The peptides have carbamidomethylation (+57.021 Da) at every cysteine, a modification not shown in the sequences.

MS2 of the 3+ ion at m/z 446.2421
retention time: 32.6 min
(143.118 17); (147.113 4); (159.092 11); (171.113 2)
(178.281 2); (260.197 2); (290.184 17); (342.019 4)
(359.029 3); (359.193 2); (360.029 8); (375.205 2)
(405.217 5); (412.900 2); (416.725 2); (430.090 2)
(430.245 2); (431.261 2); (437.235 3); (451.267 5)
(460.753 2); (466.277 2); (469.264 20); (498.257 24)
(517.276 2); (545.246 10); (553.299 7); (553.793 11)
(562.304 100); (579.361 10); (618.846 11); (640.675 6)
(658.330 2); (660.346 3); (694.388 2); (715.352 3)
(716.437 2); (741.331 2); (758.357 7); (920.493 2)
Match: [Carbamyl]-GIWSRDIRYK, probability 0.90
Formula: C60H93N19O16; Share of listed intensity explained: 68%; Bonds covered: 7 of 9; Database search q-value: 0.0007; Measured neutral mass: 1335.704 Da; Order taken from the database: S4-R5, R8-Y9
Peak labels: 147.113 = y1, 159.092 = imm. W, 290.184 = y4++, 375.205 = y8+++, 412.900 = y9+++, 460.753 = y7-NH3++, 466.277 = y3, 469.264 = y7++, 545.246 = int. WSRD, 553.299 = y8-H2O++, 553.793 = y8-NH3++, 562.304 = y8++, 579.361 = y4, 618.846 = y9++, 694.388 = y5, 741.331 = b6-NH3, 758.357 = b6, 920.493 = y7-NH3

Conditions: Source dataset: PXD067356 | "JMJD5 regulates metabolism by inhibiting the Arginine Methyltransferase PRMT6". Organisms in this study: Homo sapiens and Mus musculus. Sample details: genotype: JMJD5 catalytically dead mutant. enzyme=trypsin. For these measurements the instrument was Orbitrap Fusion Lumos and fragmentation was done by HCD.